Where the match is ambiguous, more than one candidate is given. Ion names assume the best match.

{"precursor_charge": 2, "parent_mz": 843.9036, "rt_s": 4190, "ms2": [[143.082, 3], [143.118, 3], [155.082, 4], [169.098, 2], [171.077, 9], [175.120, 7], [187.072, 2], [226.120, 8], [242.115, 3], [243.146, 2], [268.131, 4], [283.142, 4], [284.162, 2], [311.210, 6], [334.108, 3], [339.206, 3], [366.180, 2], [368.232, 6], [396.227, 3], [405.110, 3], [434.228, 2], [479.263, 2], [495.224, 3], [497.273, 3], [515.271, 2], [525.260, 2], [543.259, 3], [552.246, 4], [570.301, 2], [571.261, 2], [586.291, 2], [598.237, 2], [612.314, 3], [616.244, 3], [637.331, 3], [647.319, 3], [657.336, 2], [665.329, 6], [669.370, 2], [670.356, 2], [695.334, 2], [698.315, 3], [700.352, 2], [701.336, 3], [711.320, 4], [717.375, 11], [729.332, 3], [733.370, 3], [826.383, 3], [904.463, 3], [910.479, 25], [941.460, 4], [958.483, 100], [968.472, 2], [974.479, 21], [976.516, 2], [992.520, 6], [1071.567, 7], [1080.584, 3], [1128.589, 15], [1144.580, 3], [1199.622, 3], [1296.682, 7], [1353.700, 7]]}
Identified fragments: {"y(10)": 958.483, "y(12)": 1128.589, "int. GPA": 226.120, "y(15)": 1353.700, "y(1)": 175.120, "y(14)": 1296.682, "y(11)": 1071.567, "b(8)-64": 665.329, "y(10)-17": 941.460, "int. GP": 155.082, "int. GPAG": 283.142, "b(8)-18": 711.320, "b(7)-64": 552.246, "b(8)": 729.332, "a(8)": 701.336, "b(9)": 826.383, "y(13)": 1199.622, "int. PAGI": 339.206, "b(6)-64": 495.224, "b(7)": 616.244, "y(7)": 733.370, "b(3)": 334.108, "b(2)": 187.072, "int. PA": 169.098, "b(7)-18": 598.237}
Top hit: GEM[Oxidation]GPAGIPGAPGLM[Dioxidation]GAR
Estimated probability: 75%
Observed mass: 1685.793 Da

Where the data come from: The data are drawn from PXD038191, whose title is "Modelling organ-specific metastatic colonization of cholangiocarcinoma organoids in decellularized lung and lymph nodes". This one is from Homo sapiens. Recorded for this sample: material: decellularized lung tissue. Enzymatic digestion was performed using trypsin. Fragment spectra were generated by HCD and measured on Orbitrap Fusion Lumos.